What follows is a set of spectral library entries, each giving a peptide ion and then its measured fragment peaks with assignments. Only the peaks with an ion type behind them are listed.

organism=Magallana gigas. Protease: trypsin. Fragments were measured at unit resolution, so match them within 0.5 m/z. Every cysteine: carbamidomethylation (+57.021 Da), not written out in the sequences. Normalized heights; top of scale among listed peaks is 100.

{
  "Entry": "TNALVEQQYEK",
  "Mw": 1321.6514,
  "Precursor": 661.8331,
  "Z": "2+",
  "ms2": [[824.3, 100, "y6"], [652.6, 98, "precursor-H2O++"], [923.4, 77, "y7"], [258.2, 27, "y2-H2O"], [825.4, 26, "y6 M+1"], [1107.5, 26, "y9"], [628.4, 25, "b6"], [1036.4, 24, "y8"], [695.3, 24, "y5"], [287.2, 23, "b3"], [924.3, 23, "y7 M+1"], [499.2, 22, "b5"], [400.3, 18, "b4"], [567.2, 16, "y4"], [611.4, 15, "y10++ or b6-NH3"], [439.2, 15, "y3"], [216.1, 13, "b2"]]
}
Estimated confidence: almost certain, 99%

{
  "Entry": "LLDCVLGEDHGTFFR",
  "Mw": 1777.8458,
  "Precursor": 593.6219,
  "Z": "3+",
  "ms2": [[777.1, 100, "y13++"], [533.4, 13, "y9++"], [833.7, 11, "y14++"], [719.3, 7, "y12++"], [639.2, 4, "y11++"], [199.3, 4, "a2"], [227.2, 4, "b2"], [714.3, 3, "b6"], [627.4, 2, "y5"], [715.3, 2, "b6 M+1"]]
}
Estimated confidence: almost certain, 99%

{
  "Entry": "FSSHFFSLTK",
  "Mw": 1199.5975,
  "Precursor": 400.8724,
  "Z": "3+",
  "ms2": [[527.5, 100, "y9++"], [483.9, 51, "y8++"], [120.1, 11, "imm F"], [448.4, 7, "y4"], [207.1, 6, "a2"], [372.0, 6, "y6++"], [440.5, 6, "y7++"], [595.4, 5, "y5"], [459.3, 5, "b4"], [235.2, 4, "b2"], [742.5, 2, "y6"], [460.4, 2, "b4 M+1"]]
}
Estimated confidence: almost certain, 99%

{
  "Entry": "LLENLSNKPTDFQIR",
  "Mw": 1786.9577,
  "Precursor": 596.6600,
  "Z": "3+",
  "ms2": [[781.6, 100, "y13++"], [772.6, 23, "y13-H2O++"], [717.0, 18, "y12++"], [583.3, 13, "b5"], [838.1, 12, "y14++"], [660.0, 10, "y11++"], [876.4, 8, "y7"], [227.2, 6, "b2"], [563.4, 6, "y4"], [584.3, 6, "b5 M+1"], [877.4, 5, "y7 M+1"], [199.1, 5, "a2"], [603.4, 4, "y10++"], [438.8, 4, "y7++"], [559.9, 4, "y9++"], [779.5, 3, "y6"]]
}
Estimated confidence: almost certain, 99%